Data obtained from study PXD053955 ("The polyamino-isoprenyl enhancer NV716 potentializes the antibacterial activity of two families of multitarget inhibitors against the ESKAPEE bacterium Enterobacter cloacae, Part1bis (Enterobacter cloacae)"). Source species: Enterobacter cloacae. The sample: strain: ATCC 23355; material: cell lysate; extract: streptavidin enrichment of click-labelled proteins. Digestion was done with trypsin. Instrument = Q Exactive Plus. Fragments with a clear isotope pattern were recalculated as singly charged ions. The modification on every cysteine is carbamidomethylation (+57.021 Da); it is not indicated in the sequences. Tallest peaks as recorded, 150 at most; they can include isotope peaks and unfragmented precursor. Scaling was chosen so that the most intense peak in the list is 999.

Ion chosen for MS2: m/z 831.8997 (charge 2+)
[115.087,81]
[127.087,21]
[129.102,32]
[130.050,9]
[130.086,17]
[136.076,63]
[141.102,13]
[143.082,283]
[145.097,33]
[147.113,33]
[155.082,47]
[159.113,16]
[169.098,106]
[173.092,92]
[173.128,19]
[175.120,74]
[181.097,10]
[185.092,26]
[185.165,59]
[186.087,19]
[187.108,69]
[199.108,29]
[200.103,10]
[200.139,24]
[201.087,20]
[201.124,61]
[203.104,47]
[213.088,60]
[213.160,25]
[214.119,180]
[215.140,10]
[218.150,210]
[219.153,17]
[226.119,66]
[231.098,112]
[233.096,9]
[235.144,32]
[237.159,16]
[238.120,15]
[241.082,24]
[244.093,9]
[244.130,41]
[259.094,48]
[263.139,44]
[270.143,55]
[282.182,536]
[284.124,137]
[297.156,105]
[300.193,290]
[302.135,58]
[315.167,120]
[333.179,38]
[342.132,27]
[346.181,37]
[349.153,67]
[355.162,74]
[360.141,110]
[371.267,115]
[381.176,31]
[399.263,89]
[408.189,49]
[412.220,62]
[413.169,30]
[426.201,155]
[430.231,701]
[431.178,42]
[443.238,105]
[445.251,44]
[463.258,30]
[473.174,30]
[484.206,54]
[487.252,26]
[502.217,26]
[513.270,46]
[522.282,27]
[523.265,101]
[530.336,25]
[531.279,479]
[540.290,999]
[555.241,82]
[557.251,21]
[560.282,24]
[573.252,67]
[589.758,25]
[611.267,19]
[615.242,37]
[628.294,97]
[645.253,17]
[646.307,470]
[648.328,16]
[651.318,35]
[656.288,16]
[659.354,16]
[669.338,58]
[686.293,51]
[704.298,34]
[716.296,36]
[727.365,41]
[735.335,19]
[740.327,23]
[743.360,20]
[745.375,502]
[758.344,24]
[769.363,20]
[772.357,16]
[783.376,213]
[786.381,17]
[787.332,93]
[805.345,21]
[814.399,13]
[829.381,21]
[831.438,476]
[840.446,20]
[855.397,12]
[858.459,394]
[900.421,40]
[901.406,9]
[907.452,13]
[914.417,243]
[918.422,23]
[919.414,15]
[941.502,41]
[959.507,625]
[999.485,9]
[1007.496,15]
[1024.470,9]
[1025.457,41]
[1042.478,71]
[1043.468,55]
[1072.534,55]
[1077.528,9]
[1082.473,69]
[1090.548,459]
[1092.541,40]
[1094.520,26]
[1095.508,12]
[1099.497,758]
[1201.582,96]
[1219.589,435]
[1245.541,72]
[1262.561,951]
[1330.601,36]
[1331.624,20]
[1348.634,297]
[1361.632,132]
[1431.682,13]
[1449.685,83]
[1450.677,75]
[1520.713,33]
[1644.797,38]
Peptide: AAATEEMTLVDTPDAK
Posterior probability: 0.99
Next best: none in contention
Mods: none
Molecular formula: C69H115N17O28S
Theoretical neutral mass: 1661.7818 Da
Cleavages seen: 14 of 15
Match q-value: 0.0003
Source protein: Proline--tRNA ligase (proS, A0A7H8U965)
Protein positions: 246-261
Species: Enterobacter cloacae
Matched peaks: 115.087 (a2+) | 129.102 (y1-H2O+) | 130.086 (y1-NH3+) | 143.082 (b2+) | 145.097 (internal AT-CO) | 147.113 (y1+) | 155.082 (internal AT-H2O) | 173.092 (internal AT) | 181.097 (internal TP-H2O) | 185.092 (internal PD-CO) | 185.165 (internal LV-CO) | 199.108 (internal TP) | 200.139 (y2-H2O+) | 201.124 (y2-NH3+) | 203.104 (internal TE-CO) | 213.088 (internal PD) | 213.160 (internal LV) | 214.119 (b3+) | 215.140 (internal TL) | 218.150 (y2+) | 219.153 (y2+ 13C) | 226.119 (internal AAT-H2O) | 231.098 (internal TE) | 233.096 (internal MT) | 241.082 (internal EE-H2O) | 244.130 (internal AAT) | 259.094 (internal EE) | 284.124 (internal PDA) | 297.156 (b4-H2O+) | 302.135 (internal ATE) | 315.167 (b4+) | 333.179 (y3+) | 342.132 (internal TEE-H2O) | 346.181 (internal MTL) | 360.141 (internal TEE) | 412.220 (y4-H2O+) | 426.201 (b5-H2O+) | 430.231 (y4+) | 431.178 (internal ATEE) | 445.251 (internal MTLV) | 513.270 (y5-H2O+) | 531.279 (y5+) | 555.241 (b6-H2O+) | 573.252 (b6+) | 628.294 (y6-H2O+) | 646.307 (y6+) | 704.298 (b7+) | 727.365 (y7-H2O+) | 745.375 (y7+) | 787.332 (b8-H2O+) | 805.345 (b8+) | 840.446 (y8-H2O+) | 858.459 (y8+) | 900.421 (b9-H2O+) | 918.422 (b9+) | 941.502 (y9-H2O+) | 959.507 (y9+) | 999.485 (b10-H2O+) | 1072.534 (y10-H2O+) | 1090.548 (y10+) | 1201.582 (y11-H2O+) | 1219.589 (y11+) | 1348.634 (y12+) | 1431.682 (y13-H2O+) | 1449.685 (y13+) | 1450.677 (y13+ 13C) | 1520.713 (y14+)